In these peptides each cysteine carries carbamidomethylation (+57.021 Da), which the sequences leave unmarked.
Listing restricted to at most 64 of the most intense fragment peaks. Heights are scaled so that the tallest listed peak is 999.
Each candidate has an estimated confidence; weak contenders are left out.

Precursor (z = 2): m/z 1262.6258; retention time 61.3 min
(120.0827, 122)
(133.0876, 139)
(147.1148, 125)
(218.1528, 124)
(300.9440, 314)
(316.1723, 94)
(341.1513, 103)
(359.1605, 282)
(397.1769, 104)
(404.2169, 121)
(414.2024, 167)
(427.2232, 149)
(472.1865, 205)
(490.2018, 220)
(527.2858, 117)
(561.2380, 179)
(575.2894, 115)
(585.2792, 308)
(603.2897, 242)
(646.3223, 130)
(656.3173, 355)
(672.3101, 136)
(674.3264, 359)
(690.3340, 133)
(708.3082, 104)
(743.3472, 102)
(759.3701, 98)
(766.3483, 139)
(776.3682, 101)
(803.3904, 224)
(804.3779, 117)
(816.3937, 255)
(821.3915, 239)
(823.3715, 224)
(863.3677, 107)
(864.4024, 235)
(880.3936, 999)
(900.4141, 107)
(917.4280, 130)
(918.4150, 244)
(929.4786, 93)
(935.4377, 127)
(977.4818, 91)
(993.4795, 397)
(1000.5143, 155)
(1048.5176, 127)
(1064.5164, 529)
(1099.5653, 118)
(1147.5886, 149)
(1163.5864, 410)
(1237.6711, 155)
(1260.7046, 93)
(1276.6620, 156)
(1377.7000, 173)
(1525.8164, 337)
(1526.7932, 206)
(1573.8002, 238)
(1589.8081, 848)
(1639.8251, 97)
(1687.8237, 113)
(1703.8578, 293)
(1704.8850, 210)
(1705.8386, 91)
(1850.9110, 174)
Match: GTEAMLAFNPDTIVALGGGSAM[+15.9949]DAAK
Confidence: 99%
Modifications: oxidation on M22
Molecular formula: C107H174N28O38S2
Precursor error: +15.3 ppm
Cleavages seen: 16 of 25
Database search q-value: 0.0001
Protein match: Aldehyde-alcohol dehydrogenase (adhE, A0AAW9JXB7)
Protein positions: 538-563
Organism: Carnobacterium maltaromaticum
Order taken from the database: G1-A4, P10-T12, G19-M22, D23-A24
Fragment annotation:
(120.0827, 122) <Imm-F>
(133.0876, 139) <?>
(147.1148, 125) <y1>
(218.1528, 124) <y2>
(300.9440, 314) <?>
(316.1723, 94) <internal-AML>
(341.1513, 103) <b4-H2O>
(359.1605, 282) <b4>
(397.1769, 104) <?>
(404.2169, 121) <y4>
(414.2024, 167) <?>
(427.2232, 149) <internal-PDTI>
(472.1865, 205) <b5-H2O>
(490.2018, 220) <b5>
(527.2858, 117) <?>
(561.2380, 179) <?>
(575.2894, 115) <a6>
(585.2792, 308) <b6-H2O>
(603.2897, 242) <b6>
(646.3223, 130) <?>
(656.3173, 355) <b7-H2O>
(672.3101, 136) <?>
(674.3264, 359) <b7>
(690.3340, 133) <?>
(708.3082, 104) <?>
(743.3472, 102) <?>
(759.3701, 98) <y9-CH4SO>
(766.3483, 139) <y8>
(776.3682, 101) <?>
(803.3904, 224) <b8-H2O>
(804.3779, 117) <?>
(816.3937, 255) <y10-CH4SO>
(821.3915, 239) <b8>
(823.3715, 224) <y9>
(863.3677, 107) <y10-NH3>
(864.4024, 235) <?>
(880.3936, 999) <y10>
(900.4141, 107) <?>
(917.4280, 130) <b9-H2O>
(918.4150, 244) <b9-NH3>
(929.4786, 93) <y11-CH4SO>
(935.4377, 127) <b9>
(977.4818, 91) <?>
(993.4795, 397) <y11>
(1000.5143, 155) <y12-CH4SO>
(1048.5176, 127) <?>
(1064.5164, 529) <y12>
(1099.5653, 118) <?>
(1147.5886, 149) <?>
(1163.5864, 410) <y13>
(1237.6711, 155) <?>
(1260.7046, 93) <?>
(1276.6620, 156) <y14>
(1377.7000, 173) <?>
(1525.8164, 337) <?>
(1526.7932, 206) <?>
(1573.8002, 238) <?>
(1589.8081, 848) <y17>
(1639.8251, 97) <?>
(1687.8237, 113) <?>
(1703.8578, 293) <y18>
(1704.8850, 210) <?>
(1705.8386, 91) <?>
(1850.9110, 174) <y19>

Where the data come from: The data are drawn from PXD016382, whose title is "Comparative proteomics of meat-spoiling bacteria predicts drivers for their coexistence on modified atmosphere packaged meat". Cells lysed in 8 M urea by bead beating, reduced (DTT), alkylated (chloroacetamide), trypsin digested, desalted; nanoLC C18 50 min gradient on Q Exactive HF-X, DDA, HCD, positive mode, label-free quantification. Sample conditions: material: bacterial cells; medium: meat simulation medium; time: exponential growth phase. Peptides were generated by digestion with trypsin. For these measurements the instrument was Q Exactive HF-X and fragmentation was done by HCD.